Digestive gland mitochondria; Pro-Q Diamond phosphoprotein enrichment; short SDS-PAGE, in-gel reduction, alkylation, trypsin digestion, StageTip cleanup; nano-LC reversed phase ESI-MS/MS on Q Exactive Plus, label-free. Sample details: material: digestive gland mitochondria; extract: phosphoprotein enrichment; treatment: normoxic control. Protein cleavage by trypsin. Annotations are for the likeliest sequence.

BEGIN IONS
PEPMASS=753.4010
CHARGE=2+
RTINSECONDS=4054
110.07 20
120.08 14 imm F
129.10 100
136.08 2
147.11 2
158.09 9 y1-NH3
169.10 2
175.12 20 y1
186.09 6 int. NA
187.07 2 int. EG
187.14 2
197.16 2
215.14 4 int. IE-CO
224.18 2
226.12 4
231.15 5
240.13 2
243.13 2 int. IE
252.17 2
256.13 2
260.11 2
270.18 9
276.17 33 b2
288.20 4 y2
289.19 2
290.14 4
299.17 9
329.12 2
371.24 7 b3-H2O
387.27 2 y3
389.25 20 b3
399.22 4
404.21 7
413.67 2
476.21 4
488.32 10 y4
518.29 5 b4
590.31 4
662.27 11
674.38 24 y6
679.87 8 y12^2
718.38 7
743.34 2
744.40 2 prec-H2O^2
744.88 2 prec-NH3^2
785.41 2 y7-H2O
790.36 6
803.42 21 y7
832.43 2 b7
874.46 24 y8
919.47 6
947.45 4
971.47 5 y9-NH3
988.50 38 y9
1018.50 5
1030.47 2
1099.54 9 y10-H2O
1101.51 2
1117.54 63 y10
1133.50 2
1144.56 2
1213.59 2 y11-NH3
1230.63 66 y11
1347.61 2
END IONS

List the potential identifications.
FKIENAEGETVLR (confidence 0.99)